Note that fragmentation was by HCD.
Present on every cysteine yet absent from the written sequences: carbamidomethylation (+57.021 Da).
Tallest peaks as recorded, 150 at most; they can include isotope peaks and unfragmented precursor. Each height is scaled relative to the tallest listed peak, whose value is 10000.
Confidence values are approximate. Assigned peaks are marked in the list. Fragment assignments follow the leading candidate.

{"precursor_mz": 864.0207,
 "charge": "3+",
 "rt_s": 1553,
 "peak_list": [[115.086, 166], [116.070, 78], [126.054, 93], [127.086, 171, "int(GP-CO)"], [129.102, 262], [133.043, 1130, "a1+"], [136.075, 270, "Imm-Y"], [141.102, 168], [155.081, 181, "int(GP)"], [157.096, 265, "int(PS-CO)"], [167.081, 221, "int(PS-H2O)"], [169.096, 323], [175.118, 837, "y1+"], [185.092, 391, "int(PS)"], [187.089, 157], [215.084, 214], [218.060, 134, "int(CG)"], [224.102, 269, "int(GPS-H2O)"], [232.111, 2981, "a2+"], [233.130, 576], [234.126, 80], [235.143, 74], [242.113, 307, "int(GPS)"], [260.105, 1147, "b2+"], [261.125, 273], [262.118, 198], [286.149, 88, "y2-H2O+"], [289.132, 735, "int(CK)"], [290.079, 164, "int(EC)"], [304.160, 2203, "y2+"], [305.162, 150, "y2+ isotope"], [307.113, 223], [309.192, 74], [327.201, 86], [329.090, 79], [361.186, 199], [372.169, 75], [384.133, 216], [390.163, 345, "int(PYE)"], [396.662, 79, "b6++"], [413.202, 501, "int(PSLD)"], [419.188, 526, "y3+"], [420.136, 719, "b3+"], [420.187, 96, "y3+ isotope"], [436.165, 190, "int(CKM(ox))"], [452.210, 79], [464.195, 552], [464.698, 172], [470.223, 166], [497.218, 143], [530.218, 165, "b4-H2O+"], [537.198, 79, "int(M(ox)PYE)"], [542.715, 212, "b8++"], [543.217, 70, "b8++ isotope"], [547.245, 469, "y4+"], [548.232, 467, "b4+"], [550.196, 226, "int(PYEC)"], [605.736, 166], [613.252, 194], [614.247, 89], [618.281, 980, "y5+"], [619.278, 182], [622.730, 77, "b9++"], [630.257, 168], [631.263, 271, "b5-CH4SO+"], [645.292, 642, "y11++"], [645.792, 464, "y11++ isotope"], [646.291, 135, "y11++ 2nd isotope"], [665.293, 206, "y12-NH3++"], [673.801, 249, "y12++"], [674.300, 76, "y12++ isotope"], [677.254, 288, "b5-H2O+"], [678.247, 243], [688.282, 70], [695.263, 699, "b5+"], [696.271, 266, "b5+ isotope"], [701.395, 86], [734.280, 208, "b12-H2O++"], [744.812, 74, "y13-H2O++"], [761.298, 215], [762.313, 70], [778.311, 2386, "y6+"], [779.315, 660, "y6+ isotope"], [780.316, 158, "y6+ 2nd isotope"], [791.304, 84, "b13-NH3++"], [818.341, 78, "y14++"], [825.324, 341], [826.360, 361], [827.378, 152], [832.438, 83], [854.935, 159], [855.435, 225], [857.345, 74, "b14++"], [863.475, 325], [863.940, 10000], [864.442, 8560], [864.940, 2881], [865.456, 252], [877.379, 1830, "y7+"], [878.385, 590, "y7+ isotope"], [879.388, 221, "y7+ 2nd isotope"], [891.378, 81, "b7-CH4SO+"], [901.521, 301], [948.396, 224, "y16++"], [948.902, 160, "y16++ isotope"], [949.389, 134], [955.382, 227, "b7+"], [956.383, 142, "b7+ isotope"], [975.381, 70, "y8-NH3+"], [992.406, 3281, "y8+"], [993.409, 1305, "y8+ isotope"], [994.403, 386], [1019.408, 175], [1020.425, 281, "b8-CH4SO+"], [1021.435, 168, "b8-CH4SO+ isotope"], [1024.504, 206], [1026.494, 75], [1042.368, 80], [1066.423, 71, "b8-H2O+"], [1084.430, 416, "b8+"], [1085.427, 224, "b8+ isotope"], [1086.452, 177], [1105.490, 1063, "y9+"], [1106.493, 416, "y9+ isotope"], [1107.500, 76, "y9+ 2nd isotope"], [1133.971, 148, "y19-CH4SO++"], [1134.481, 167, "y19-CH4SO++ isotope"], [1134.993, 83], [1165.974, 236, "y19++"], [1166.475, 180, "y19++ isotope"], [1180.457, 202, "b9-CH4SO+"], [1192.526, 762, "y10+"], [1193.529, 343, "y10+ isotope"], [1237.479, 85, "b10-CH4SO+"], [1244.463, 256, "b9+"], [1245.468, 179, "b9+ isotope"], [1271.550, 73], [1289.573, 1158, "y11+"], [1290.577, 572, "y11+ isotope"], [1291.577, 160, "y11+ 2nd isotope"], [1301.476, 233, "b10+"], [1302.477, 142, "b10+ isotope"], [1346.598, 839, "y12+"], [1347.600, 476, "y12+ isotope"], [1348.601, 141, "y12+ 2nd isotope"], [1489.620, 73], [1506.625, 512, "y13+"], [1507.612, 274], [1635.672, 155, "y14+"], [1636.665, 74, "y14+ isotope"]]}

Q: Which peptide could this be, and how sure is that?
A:
1. CVCKM(ox)PYECGPSLDVCAQDER (99%)

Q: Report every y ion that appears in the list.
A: y1, y2, y3, y4, y5, y6, y7, y8, y9, y10, y11, y12, y13, y14, y16 and y19.

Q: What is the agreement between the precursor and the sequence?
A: The deviation from the calculated m/z of 864.0215 is -0.9 ppm.